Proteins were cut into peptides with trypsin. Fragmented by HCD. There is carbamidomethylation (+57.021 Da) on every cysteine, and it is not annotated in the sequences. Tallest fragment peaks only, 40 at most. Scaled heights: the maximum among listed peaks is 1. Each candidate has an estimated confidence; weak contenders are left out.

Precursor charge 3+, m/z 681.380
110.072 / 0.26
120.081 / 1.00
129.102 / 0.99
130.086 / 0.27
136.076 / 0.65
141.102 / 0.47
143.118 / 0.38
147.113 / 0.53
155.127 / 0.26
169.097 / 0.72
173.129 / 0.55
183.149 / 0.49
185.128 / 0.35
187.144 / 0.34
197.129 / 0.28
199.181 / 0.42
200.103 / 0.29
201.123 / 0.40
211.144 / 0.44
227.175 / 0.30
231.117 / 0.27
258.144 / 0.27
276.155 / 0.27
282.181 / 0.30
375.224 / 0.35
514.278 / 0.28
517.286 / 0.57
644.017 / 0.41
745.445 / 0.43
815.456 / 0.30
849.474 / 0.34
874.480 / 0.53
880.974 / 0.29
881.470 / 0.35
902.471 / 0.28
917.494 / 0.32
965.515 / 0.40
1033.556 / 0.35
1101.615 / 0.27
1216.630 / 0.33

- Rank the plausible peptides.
  IPAMTIAKN[Deamidated]AGVEGSLIVEK (confidence 99%)

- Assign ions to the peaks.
    147.113 y1
  276.155 y2
  375.224 y3
  745.445 y7
  874.480 y8
  1101.615 y11
  1216.630 y12
  815.456 y16^2
  880.974 y17^2
  211.144 b2
  282.181 b3
  129.102 y1-H2O
  130.086 y1-NH3
  258.144 y2-H2O
  183.149 a2
  881.470 y17^2 13C

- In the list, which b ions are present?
  b2 and b3.